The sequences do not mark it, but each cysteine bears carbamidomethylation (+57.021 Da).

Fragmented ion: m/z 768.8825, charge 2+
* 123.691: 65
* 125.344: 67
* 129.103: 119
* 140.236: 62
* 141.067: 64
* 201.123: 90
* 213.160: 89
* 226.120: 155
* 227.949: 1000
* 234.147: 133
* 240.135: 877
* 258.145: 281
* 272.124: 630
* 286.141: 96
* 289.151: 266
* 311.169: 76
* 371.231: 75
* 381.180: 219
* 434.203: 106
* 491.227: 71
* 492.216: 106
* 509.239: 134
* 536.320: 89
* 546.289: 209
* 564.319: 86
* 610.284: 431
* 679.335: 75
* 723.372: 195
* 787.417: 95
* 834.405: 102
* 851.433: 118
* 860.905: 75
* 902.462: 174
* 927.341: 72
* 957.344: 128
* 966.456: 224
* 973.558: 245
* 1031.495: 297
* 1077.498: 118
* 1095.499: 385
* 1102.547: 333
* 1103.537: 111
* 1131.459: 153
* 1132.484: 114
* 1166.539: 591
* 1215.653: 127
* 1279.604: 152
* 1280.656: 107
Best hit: GTVLAEDQLTQM[+15.9949]SK [99%]
Mods: oxidation on M12
Monoisotopic mass: 1535.7501 Da
Share of listed intensity explained: 53%
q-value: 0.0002
Protein: Vacuolar-sorting protein SNF8 (Snf8, A0AAX6RE10)
Residues: 58-71
Protein's organism: Heterocephalus glaber
Measured neutral mass: 1535.750 Da
Order not fixed by the main ion series: G1-V3, S13-K14
Peak annotations: 234.15: y2 +SK | 381.18: y3 +M[+15.9949] | 509.24: y4 +Q | 610.28: y5 +T | 723.37: y6 +L | 851.43: y7 +Q | 966.46: y8 +D | 1095.50: y9 +E | 1166.54: y10 +A | 258.15: b3 +GTV | 371.23: b4 +L | 129.10: y1-H2O | 491.23: y4-H2O | 492.22: y4-NH3 | 546.29: y5-CH4SO | 834.41: y7-NH3 | 902.46: y8-CH4SO | 1031.50: y9-CH4SO | 1077.50: y9-H2O | 141.07: b2-H2O | 240.14: b3-H2O | 201.12: int. TV | 213.16: int. VL

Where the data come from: The study covers Mus musculus and Heterocephalus glaber. The sample: extract: in-gel tryptic digest. enzyme=trypsin. Recorded with HCD fragmentation (instrument: Orbitrap Exploris 480).